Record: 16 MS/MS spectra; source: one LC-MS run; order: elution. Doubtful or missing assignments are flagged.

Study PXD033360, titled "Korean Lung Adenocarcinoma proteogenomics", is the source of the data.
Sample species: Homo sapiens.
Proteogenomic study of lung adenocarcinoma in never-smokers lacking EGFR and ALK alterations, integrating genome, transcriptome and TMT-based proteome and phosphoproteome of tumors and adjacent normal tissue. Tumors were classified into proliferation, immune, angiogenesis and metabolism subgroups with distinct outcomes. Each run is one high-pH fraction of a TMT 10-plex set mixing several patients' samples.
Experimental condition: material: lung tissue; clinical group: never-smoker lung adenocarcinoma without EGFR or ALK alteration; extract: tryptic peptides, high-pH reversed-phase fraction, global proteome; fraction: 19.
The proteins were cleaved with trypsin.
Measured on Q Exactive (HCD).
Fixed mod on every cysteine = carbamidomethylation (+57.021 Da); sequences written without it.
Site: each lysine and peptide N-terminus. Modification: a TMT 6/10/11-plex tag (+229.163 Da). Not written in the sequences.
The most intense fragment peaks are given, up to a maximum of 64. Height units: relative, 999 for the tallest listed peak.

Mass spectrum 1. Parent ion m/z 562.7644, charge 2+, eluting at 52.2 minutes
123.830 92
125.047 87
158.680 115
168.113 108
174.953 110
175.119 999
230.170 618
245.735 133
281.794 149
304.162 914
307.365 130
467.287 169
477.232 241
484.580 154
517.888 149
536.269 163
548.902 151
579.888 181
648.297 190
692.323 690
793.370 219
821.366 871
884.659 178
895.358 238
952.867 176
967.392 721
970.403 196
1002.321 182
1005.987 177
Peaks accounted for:
175.119 → y1
304.162 → y2
648.297 → y5
477.232 → b2
692.323 → b4
821.366 → b5
536.269 → a3
793.370 → a5
230.170 → tag ion
Assignment: SCSQEER
Conf.: 45%
Other possibilities: something else (confidence 55%)
Neutral mass: 1123.514 Da

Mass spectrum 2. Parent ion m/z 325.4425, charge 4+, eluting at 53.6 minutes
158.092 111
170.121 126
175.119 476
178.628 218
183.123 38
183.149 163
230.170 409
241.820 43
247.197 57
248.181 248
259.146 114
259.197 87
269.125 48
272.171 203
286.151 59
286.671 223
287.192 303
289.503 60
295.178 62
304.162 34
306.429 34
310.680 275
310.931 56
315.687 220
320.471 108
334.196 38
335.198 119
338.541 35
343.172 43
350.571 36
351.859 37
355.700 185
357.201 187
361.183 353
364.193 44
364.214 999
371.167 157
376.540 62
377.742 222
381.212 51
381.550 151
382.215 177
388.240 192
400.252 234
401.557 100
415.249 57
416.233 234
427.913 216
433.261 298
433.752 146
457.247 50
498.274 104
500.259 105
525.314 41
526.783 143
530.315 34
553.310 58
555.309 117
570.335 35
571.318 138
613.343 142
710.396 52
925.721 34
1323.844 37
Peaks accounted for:
175.119 → y1
304.162 → y2
361.183 → y3
259.146 → y4++
315.687 → y5++
364.214 → y6++
295.178 → y7+++
287.192 → b1
416.233 → b2
286.671 → b3++
335.198 → b4++
158.092 → y1-NH3
286.151 → y2-H2O
343.172 → y3-H2O
500.259 → y4-NH3
613.343 → y5-NH3
710.396 → y6-NH3
355.700 → y6-NH3++
433.261 → y7-H2O++
433.752 → y7-NH3++
498.274 → y8-NH3++
555.309 → b3-NH3
259.197 → a1
388.240 → a2
553.310 → int PLRGE
230.170 → tag ion
Assignment: GERPLRGER
Conf.: 99%
Elemental formula: C51[13C]4H96N19[15N]O16; Precursor mass error: -0.7 ppm; Intensity explained: 57%; Bond coverage: 8 of 8; Protein match: Proline-rich protein 12 (PRR12, Q9ULL5); Neutral mass: 1297.741 Da

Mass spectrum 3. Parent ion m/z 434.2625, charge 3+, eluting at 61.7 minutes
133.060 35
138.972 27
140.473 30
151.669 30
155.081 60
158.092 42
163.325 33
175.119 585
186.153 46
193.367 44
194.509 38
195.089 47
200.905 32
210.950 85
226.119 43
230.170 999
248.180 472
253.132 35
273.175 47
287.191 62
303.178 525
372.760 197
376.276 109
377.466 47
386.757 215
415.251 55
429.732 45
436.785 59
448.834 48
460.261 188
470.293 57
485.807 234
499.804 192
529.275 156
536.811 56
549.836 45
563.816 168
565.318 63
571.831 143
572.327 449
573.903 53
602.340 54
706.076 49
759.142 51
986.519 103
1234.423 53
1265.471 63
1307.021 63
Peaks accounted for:
175.119 → y1
303.178 → y2
529.275 → y4
287.191 → b1
415.251 → b2
386.757 → b3++
499.804 → b5++
158.092 → y1-NH3
230.170 → tag ion
Assignment: GQKPEQR
Conf.: 70%
Other possibilities: something else (confidence 30%)
Neutral mass: 1299.766 Da

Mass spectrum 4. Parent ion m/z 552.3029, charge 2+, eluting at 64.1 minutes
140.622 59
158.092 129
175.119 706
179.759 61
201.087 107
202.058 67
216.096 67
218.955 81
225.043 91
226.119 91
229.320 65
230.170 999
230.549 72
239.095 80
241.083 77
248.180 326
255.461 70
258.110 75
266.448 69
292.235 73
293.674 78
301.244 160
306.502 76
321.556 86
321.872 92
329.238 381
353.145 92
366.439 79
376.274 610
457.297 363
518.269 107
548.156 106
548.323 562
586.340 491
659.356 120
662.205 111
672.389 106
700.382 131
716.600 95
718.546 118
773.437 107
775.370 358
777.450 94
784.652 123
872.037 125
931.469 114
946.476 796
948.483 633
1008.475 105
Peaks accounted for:
175.119 → y1
518.269 → y4
775.370 → y6
329.238 → b1
457.297 → b2
586.340 → b3
700.382 → b4
158.092 → y1-NH3
301.244 → a1
672.389 → a4
230.170 → tag ion
Assignment: VQENTQR
Conf.: 60%
Other possibilities: something else (confidence 40%)
Neutral mass: 1102.591 Da

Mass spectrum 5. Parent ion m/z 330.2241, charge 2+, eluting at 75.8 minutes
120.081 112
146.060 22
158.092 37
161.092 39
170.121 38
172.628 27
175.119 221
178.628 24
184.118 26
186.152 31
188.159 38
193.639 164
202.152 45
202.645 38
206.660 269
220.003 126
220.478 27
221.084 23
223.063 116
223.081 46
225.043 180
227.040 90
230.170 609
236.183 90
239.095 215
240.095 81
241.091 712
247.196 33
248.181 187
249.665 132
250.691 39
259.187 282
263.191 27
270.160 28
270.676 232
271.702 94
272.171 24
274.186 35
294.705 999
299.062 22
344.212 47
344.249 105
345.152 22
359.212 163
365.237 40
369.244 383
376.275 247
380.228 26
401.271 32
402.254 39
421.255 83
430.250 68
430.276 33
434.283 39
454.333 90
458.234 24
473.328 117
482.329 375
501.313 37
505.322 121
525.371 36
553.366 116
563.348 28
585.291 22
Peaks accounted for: none made
Assignment: unidentified
Neutral mass: 658.434 Da

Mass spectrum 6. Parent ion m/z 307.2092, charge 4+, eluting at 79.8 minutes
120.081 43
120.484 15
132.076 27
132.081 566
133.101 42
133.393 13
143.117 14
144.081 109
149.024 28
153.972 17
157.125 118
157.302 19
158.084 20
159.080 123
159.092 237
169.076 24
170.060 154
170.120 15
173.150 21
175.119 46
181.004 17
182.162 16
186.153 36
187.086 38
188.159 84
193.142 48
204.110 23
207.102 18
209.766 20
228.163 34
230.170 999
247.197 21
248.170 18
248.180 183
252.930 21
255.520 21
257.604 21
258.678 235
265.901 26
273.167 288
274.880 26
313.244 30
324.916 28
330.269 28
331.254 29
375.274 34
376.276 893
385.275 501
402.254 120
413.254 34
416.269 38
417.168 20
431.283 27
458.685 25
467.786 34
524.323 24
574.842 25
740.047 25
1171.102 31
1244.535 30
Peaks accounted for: none made
Assignment: not identified
Neutral mass: 1224.808 Da

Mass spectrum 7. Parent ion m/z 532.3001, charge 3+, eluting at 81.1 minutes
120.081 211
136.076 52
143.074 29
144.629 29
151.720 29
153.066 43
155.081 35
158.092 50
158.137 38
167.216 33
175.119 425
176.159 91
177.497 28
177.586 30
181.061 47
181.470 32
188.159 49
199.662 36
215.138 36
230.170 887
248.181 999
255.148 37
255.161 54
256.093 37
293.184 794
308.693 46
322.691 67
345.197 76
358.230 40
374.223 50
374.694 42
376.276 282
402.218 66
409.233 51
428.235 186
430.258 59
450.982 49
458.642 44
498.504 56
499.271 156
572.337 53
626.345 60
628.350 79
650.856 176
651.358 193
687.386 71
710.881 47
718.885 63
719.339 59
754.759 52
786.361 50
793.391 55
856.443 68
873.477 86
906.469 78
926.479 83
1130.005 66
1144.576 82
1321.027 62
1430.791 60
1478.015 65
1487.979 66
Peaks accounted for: none made
Assignment: unidentified
Neutral mass: 1593.878 Da

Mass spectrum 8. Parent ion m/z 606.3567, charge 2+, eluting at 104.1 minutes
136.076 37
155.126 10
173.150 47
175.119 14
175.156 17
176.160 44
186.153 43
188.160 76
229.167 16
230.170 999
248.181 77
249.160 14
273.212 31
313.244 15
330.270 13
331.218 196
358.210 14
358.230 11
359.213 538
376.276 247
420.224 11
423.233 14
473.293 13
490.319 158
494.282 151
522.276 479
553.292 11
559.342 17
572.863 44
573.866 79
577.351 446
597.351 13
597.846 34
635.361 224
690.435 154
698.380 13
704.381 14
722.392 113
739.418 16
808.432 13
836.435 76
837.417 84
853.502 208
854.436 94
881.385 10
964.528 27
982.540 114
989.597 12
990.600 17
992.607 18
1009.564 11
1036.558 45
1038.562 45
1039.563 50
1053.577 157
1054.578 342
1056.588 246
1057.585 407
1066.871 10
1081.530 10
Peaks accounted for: none made
Assignment: no reliable match
Neutral mass: 1210.699 Da

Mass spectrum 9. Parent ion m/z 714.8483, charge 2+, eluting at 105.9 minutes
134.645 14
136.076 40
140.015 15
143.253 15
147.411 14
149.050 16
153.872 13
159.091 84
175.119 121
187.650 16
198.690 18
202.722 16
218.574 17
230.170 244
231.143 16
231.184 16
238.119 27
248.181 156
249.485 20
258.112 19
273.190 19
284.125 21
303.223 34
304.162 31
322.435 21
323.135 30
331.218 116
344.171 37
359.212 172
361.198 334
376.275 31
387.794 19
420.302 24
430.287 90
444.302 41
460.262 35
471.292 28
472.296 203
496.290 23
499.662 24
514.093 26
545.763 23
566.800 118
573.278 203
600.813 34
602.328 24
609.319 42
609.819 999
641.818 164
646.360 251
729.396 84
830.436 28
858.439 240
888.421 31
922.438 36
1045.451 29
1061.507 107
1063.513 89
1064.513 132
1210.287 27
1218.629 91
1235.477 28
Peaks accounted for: none made
Assignment: none found
Neutral mass: 1427.682 Da

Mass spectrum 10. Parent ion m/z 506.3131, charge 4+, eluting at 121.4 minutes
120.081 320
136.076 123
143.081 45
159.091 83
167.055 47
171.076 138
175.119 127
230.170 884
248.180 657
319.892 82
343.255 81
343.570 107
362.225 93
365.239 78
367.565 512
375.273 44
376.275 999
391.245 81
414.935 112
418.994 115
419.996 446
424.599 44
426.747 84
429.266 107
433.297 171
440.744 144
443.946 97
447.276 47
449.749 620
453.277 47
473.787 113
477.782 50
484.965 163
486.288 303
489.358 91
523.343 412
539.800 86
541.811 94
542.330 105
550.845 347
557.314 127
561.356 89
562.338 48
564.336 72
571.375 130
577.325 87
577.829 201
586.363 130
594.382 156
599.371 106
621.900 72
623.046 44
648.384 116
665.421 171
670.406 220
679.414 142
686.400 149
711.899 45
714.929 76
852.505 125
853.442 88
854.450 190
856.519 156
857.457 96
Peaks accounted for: none made
Assignment: unknown
Neutral mass: 2021.223 Da

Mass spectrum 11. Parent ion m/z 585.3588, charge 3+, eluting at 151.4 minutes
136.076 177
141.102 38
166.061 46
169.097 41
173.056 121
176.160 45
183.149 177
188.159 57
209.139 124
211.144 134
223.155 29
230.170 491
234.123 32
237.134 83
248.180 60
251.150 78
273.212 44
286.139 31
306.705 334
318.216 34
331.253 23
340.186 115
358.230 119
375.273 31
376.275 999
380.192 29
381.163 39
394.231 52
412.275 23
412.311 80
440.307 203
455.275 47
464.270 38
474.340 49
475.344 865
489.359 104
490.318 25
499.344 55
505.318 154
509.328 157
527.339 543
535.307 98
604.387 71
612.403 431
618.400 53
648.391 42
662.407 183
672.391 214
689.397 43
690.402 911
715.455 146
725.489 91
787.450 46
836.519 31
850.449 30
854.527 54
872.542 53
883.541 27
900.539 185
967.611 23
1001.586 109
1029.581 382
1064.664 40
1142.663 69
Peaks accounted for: none made
Assignment: no reliable match
Neutral mass: 1753.055 Da

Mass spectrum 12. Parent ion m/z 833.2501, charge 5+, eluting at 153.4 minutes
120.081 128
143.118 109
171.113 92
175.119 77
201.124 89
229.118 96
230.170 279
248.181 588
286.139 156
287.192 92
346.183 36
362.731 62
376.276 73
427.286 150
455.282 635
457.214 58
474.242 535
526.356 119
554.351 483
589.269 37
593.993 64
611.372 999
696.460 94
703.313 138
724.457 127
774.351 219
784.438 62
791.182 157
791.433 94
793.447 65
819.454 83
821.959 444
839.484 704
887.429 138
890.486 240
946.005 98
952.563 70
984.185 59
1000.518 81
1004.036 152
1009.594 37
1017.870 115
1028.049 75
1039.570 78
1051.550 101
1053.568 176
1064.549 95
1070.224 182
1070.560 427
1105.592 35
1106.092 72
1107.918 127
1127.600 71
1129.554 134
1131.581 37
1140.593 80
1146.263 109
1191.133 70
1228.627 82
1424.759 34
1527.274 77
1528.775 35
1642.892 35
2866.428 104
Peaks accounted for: none made
Assignment: no confident match
Neutral mass: 4161.214 Da

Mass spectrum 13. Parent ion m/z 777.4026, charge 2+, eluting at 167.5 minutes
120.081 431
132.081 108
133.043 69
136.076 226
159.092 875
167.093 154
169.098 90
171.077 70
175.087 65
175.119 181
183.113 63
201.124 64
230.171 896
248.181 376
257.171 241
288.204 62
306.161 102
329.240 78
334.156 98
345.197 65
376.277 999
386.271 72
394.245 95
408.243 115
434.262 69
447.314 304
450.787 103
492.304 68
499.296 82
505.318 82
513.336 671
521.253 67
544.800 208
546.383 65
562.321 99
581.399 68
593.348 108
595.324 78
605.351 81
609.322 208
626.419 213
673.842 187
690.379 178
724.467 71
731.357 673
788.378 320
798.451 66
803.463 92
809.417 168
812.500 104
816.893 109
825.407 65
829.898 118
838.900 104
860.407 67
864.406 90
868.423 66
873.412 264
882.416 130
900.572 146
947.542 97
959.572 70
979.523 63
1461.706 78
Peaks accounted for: none made
Assignment: unknown
Neutral mass: 1552.791 Da

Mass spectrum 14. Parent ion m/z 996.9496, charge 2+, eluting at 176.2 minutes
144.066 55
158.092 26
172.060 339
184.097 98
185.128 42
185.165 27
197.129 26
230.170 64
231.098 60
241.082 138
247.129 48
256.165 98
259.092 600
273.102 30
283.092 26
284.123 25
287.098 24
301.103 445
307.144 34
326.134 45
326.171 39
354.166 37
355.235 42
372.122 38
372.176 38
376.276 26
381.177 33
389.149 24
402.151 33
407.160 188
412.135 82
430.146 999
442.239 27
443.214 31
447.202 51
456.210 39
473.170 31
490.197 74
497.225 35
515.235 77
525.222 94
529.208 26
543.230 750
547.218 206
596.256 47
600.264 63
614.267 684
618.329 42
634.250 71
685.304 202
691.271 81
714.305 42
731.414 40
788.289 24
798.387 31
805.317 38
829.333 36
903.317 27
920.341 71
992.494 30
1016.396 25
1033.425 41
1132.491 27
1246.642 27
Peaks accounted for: none made
Assignment: no confident match
Neutral mass: 1991.885 Da

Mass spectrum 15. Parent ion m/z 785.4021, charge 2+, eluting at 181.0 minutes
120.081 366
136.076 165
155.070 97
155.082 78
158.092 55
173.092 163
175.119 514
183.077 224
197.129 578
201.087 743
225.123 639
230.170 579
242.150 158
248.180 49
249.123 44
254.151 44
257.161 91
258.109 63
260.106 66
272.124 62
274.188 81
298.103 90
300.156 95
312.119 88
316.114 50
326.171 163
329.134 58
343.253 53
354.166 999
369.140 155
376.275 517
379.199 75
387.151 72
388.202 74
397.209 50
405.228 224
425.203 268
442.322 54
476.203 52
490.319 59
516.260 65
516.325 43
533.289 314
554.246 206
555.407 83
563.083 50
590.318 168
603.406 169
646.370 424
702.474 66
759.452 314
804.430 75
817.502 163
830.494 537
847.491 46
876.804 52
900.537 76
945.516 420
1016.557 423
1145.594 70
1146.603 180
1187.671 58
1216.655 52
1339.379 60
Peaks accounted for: none made
Assignment: unidentified
Neutral mass: 1568.790 Da

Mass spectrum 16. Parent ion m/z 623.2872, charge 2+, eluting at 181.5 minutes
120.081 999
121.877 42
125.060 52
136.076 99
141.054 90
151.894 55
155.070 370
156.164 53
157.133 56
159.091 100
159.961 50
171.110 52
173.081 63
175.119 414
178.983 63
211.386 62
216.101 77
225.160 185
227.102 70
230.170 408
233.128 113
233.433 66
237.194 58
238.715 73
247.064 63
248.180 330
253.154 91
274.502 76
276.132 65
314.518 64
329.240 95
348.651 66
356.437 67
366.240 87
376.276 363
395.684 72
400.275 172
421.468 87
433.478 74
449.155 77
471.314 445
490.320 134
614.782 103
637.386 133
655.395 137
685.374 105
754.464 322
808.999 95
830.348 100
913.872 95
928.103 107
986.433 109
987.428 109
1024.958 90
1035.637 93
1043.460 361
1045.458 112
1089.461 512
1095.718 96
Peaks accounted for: none made
Assignment: no peptide assigned
Neutral mass: 1244.560 Da